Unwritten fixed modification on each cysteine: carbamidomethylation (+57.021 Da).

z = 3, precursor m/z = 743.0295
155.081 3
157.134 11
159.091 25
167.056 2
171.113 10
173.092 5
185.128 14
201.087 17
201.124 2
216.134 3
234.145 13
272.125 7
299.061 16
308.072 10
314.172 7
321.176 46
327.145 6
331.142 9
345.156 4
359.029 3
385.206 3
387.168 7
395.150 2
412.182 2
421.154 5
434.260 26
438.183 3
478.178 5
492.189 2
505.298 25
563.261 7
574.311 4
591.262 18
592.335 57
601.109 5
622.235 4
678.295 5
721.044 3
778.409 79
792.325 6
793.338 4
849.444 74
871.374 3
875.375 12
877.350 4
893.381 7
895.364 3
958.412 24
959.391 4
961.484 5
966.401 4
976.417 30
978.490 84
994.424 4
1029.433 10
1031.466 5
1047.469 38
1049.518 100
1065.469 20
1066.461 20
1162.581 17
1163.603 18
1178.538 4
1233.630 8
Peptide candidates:
1) AVCM[Oxidation]LSNTTAIAEAWSALSSK	very high, 99%
Elemental formula: C94H155N25O33S2 | Monoisotopic mass: 2226.0661 Da | Taxon: Sordaria macrospora | Observed mass: 2226.067 Da
Labelled peaks:
155.08 → internal TA-H2O
157.13 → internal AI-CO
159.09 → immonium W
171.11 → b2
173.09 → internal TA
185.13 → internal AI
201.09 → internal AE
201.12 → internal LS
216.13 → y2-H2O
234.15 → y2
272.13 → internal AEA
308.07 → internal CM[Oxidation]
314.17 → internal IAE
321.18 → y3
327.15 → internal AWS-H2O
331.14 → b3
345.16 → internal AWS
385.21 → internal AIAE
387.17 → internal EAW
421.15 → internal CM[Oxidation]L
434.26 → y4
478.18 → b4
505.30 → y5
574.31 → y6-H2O
591.26 → b5
592.34 → y6
678.30 → b6
778.41 → y7
792.33 → b7
849.44 → y8
875.38 → b8-H2O
893.38 → b8
976.42 → b9-H2O
978.49 → y9
994.42 → b9
1047.47 → b10-H2O
1049.52 → y10
1065.47 → b10
1178.54 → b11
1233.63 → y12

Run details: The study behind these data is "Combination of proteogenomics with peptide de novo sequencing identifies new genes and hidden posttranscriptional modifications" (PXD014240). The material is from Sordaria macrospora. The peptides come from proteins digested with trypsin.